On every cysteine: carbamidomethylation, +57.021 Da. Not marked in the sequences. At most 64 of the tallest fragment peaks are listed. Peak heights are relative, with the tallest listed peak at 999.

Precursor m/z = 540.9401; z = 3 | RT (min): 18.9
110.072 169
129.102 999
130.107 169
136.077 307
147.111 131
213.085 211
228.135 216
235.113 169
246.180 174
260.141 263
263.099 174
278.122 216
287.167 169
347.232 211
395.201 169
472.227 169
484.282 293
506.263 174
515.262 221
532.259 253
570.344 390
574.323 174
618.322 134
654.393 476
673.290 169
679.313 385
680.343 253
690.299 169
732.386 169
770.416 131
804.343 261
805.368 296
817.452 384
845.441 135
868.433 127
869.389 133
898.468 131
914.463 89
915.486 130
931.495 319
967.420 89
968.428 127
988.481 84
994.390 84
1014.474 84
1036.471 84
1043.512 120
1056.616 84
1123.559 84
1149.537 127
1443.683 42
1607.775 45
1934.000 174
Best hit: MKETAENYLGHTVK (99%)
PTMs: none; Calculated mass: 1619.7977 Da; Error: +0.4 ppm; Cleavages seen: 8 of 13; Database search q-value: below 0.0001; Neutral mass: 1619.798 Da
Fragment assignments:
ion	m/z
Imm-H	110.072
y1-H2O	129.102
y1-H2O isotope	130.107
Imm-Y	136.077
y1	147.111
y2	246.180
b2	260.141
y3	347.232
internal GHTV	395.201
b4-H2O	472.227
y4	484.282
y6	654.393
b6-NH3	673.290
b12-H2O++	679.313
b6	690.299
b7	804.343
y7	817.452
y8-NH3	914.463
y8	931.495
b8	967.420
y9-NH3	1043.512

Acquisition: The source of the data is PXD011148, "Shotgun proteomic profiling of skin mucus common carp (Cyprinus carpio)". Sample organism: Cyprinus carpio. Sample details: material: skin mucus; treatment: Ichthyophthirius multifiliis exposure by cohabitation; time: 9 days post-exposure; group: exposed 9 days. The proteins were cleaved with trypsin. Measured on TripleTOF 5600.